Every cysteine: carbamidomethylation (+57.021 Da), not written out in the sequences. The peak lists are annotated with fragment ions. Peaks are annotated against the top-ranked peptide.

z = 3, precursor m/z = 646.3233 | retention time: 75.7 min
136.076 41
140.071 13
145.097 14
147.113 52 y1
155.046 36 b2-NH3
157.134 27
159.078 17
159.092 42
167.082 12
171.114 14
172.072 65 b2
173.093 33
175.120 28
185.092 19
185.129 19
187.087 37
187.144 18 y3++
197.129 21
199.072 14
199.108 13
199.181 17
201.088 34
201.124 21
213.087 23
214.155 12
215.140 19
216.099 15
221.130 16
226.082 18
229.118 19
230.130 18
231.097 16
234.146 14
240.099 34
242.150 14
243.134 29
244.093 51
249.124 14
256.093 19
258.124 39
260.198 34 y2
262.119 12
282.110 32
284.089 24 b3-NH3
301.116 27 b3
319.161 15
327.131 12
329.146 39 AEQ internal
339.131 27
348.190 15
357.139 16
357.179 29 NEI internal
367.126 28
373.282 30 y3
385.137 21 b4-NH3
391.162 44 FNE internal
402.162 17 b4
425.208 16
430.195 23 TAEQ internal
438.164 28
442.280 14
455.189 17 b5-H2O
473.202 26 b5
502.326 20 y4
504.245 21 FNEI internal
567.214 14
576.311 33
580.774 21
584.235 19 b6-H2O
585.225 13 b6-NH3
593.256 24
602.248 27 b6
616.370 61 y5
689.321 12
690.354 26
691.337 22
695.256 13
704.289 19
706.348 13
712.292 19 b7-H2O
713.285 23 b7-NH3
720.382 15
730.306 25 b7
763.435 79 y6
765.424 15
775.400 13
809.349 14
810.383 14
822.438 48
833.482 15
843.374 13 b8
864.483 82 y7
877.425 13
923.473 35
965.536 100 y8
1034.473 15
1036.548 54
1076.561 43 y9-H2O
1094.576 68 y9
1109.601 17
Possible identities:
  GNETAEQIETTFNEILK (confident, 99%)
Molecular formula: C83H133N21O32; Monoisotopic mass: 1935.9426 Da; Intensity explained: 43%

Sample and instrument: Apparently 1 µg total protein injected on a Q Exactive with a 12 cm column at room temperature; acetic acid may have been used in extraction. Digested with trypsin. The fragmentation method was HCD.